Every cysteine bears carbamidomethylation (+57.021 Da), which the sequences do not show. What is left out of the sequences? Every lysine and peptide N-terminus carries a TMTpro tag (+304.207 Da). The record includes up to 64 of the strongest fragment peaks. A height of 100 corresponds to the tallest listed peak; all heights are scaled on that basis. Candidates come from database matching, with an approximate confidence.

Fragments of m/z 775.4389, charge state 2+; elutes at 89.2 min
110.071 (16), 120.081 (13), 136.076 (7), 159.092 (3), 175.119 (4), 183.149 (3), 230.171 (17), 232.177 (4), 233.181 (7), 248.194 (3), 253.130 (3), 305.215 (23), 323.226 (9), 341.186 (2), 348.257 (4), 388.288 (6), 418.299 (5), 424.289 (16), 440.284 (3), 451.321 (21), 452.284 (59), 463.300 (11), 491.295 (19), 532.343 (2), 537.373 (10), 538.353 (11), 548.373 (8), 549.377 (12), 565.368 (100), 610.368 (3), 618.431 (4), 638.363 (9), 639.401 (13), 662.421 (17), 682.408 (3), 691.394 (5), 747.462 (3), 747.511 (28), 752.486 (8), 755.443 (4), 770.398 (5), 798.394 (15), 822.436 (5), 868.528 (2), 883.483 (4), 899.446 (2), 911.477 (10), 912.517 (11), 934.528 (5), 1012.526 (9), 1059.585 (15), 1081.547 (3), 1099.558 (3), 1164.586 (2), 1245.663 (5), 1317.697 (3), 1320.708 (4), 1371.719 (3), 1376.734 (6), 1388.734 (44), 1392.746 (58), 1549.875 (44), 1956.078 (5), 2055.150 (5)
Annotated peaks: 451.321 y1+, 538.353 y2+, 639.401 y3+, 752.486 y4+, 912.517 y5+, 1059.585 y6+, 491.295 b1+, 638.363 b2+, 798.394 b3+, 911.477 b4+, 1012.526 b5+, 1099.558 b6+, 1081.547 b6-H2O+, 463.300 a1+, 610.368 a2+, 770.398 a3+, 883.483 a4+, 1549.875 prec+, 120.081 F immonium, 159.092 W immonium, 305.215 cleaved tag
Candidate sequences:
- WFCLTSK (99%)
Modified residues: only the fixed ones | Calculated monoisotopic mass: 1548.8620 Da | Precursor mass error: +0.8 ppm | Share of listed intensity explained: 33% | Bonds covered: 6 of 6 | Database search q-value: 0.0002 | Protein match: Ras GTPase-activating protein 2 (Rasa2, Q63713) | Position in protein: 629-635 | Residues the ladder does not order: none

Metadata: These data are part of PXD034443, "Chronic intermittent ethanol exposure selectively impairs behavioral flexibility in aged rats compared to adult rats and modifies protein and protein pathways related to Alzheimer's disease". Source species: Rattus norvegicus. Experimental condition: material: hippocampus; time: young adult (8 weeks old at start); tmt mix: ethanol gavage and water gavage rats; fraction: 2. Digestion protease: trypsin. The peptides were measured on Q Exactive HF.